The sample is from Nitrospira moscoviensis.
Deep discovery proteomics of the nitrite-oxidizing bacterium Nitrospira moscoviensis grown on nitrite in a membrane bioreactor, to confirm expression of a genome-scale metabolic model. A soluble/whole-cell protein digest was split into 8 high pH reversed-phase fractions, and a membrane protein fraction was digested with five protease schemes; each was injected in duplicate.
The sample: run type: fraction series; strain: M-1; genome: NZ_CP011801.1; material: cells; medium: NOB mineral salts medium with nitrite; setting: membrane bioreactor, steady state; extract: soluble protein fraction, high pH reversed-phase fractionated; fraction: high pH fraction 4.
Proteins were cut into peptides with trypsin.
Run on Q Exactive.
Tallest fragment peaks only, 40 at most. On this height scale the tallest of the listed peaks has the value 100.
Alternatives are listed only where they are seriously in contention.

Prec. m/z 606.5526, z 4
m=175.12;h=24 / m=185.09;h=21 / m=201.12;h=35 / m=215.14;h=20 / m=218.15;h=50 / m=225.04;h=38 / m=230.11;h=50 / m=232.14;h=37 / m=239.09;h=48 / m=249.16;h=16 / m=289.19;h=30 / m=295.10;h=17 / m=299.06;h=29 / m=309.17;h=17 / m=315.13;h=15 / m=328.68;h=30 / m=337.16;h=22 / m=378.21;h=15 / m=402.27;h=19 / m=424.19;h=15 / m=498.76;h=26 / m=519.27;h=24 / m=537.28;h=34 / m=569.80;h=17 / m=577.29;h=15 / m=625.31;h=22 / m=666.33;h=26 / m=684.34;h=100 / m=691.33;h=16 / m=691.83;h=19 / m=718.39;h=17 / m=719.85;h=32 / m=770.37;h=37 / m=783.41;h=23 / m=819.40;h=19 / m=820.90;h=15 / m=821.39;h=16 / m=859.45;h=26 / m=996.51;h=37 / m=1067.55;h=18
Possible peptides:
1. AGAHSLFVTTGNEAAHEQAELAAK (prob. 99%)
Mods: none
Chemical formula: C104H163N31O36
Calculated mass: 2422.1877 Da
Precursor error: -2.6 ppm
Explained intensity: 62%
Bonds covered: 15 of 23
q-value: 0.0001
Protein's organism: Nitrospira moscoviensis
Neutral mass: 2422.181 Da
Annotated peaks: {"684.34": "b_7", "218.15": "y_2", "770.37": "y_15^2+", "996.51": "y_9", "201.12": "y_2-NH3", "537.28": "b_6", "719.85": "y_14^2+", "289.19": "y_3", "666.33": "b_7-H2O", "859.45": "y_8", "498.76": "y_9^2+", "519.27": "b_6-H2O", "783.41": "b_8", "337.16": "b_4", "625.31": "y_12-H2O^2+", "691.83": "y_13^2+ iso1", "402.27": "y_4", "1067.55": "y_10", "569.80": "y_11^2+", "309.17": "a_4", "691.33": "y_13^2+", "820.90": "y_16^2+", "424.19": "b_5", "315.13": "int. NEA"}